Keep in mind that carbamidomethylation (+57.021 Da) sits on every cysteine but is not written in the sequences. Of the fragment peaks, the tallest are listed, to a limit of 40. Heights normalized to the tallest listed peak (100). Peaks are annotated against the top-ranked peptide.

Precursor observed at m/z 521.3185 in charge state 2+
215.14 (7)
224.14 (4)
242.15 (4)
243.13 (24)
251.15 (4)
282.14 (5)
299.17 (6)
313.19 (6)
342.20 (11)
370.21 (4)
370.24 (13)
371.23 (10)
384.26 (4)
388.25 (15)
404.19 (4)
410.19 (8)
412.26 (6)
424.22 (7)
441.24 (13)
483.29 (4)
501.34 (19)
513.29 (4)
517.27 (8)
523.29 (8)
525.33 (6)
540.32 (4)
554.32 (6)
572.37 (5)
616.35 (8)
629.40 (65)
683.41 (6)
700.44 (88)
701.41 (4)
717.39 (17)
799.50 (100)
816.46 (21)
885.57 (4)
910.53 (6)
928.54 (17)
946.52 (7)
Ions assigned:
a2: 215.14
int LQ: 242.15
b2: 243.13
int VAGA: 299.17
int ALQ: 313.19
b3: 342.20
int GALQ: 370.21
y3-H2O: 370.24
y3-NH3: 371.23
y3: 388.25
y4: 501.34
b6-H2O: 523.29
y5: 572.37
y6: 629.40
y7-NH3: 683.41
y7: 700.44
y8: 799.50
y9-H2O: 910.53
y9: 928.54
Possible identities:
1. LEVAGALQLK	firm
Modifications: none
Formula: C47H84N12O14
Precursor mass error: -0.5 ppm
Matched intensity: 74%
Protein's organism: Caulobacter vibrioides
Residues whose order the peaks leave open: Q8-K10

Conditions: In terms of species, the sample is from Caulobacter vibrioides NA1000. Sample conditions: strain: NA1000; material: whole cells. Protease for the digest: trypsin. The measurements were made on timsTOF Pro.